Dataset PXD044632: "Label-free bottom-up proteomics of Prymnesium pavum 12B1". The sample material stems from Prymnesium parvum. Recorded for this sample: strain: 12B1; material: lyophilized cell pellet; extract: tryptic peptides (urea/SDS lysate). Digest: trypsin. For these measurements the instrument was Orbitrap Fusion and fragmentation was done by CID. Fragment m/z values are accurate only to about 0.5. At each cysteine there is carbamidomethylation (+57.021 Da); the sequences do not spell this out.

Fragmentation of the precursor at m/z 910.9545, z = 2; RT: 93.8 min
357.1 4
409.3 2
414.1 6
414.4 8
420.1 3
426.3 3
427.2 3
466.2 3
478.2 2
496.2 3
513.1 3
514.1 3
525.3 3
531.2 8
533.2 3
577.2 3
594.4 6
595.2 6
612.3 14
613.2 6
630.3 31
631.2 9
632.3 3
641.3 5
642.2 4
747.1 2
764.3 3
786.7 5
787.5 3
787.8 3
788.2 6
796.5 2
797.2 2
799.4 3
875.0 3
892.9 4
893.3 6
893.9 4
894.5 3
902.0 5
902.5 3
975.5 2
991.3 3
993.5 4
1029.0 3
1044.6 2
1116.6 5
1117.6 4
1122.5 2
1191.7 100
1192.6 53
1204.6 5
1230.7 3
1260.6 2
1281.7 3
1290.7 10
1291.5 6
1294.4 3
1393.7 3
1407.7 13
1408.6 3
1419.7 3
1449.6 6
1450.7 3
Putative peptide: SSVQEVPTGDFM(+15.99)LPLGK, probability 90%
Mods: oxidation on M12; Molecular formula: C80H129N19O27S; Precursor mass error: -4.5 ppm; Explained intensity: 62%; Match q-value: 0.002; Protein match: 3-methyl-2-oxobutanoate dehydrogenase (2-methylpropanoyl-transferring) (AB1Y20_023731, A0AB34JGP8); Position in protein: 204-220; Order taken from the database: S1-Q4, P7-T8, G9-L13, P14-K17
Assignments: y4 414.4, b5-17 514.1, b5 531.2, b6-18 612.3, b6 630.3, b6 M+1 631.2, precursor-18^2+ 902.0, y9-18 975.5, y9 993.5, y11 1191.7, y11 M+1 1192.6, y12 1290.7, y12 M+1 1291.5, b13 1407.7, b13 M+1 1408.6, y13 1419.7